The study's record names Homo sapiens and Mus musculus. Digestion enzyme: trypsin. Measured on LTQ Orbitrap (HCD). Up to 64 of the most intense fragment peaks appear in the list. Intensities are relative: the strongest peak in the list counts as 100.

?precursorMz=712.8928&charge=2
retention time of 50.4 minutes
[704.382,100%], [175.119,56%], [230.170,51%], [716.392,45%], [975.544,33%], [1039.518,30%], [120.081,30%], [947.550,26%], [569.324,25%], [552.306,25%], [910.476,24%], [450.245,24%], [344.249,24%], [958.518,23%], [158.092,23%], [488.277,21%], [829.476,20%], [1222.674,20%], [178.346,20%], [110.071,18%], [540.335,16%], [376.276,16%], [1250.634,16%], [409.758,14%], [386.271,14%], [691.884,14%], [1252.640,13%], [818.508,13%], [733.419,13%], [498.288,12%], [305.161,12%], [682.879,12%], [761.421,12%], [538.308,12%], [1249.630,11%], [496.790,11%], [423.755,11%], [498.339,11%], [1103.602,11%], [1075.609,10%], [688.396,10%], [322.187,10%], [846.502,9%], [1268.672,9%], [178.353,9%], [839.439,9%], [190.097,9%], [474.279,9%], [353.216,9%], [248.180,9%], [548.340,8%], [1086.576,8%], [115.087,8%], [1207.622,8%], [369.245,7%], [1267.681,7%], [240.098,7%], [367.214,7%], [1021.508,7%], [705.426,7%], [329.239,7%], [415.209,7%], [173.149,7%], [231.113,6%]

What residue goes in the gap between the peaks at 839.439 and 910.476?
Between the peaks lies a gap of 71.037, matching alanine (A), for which the residue mass is 71.037.

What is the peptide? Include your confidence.
#1 [TMT6plex]-REAFLEQFR (almost certain)

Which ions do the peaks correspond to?
- y1, 175.119
- y2, 322.187
- y3, 450.245
- y6, 839.439
- y7, 910.476
- y8, 1039.518
- b1, 386.271
- b4, 733.419
- b4++, 367.214
- b5, 846.502
- b5++, 423.755
- b6, 975.544
- b6++, 488.277
- b7, 1103.602
- b7++, 552.306
- y1-NH3, 158.092
- y2-NH3, 305.161
- y8-H2O, 1021.508
- b2-NH3, 498.288
- b3-NH3, 569.324
- b4-NH3, 716.392
- b5-NH3, 829.476
- b6-NH3, 958.518
- b7-NH3, 1086.576
- a4, 705.426
- a5, 818.508
- a6, 947.550
- a7, 1075.609
- prec-NH3++, 704.382
- imm(F), 120.081
- intact tag, 230.170